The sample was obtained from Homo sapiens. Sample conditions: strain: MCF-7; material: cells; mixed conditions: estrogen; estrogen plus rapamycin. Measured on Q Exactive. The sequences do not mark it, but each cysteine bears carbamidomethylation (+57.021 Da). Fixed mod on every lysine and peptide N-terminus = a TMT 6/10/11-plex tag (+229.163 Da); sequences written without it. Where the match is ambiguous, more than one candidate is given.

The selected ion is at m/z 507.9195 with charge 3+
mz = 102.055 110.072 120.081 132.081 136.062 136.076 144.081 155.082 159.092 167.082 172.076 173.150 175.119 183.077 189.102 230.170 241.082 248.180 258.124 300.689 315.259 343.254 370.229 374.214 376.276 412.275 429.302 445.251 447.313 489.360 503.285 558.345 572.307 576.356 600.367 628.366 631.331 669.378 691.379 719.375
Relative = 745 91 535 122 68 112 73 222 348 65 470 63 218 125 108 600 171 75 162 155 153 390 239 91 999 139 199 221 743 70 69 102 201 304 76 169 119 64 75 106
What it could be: {"ICS(ph)FEEAK": 0.99}
PTMs: phosphorylation on S3 | Formula: C58[13C]8H107N12[15N]2O22PS | Theoretical neutral mass: 1520.7352 Da | Taxon: Homo sapiens | Neutral mass: 1520.737 Da | Order taken from the database: S3-E5
Annotated peaks: 376.276 is y1; 447.313 is y2; 576.356 is y3; 343.254 is b1; 503.285 is b2; 429.302 is y2-H2O; 558.345 is y3-H2O; 572.307 is b3-H3PO4; 719.375 is b4-H3PO4; 315.259 is a1; 102.055 is imm. E; 120.081 is imm. F; 230.170 is cleaved tag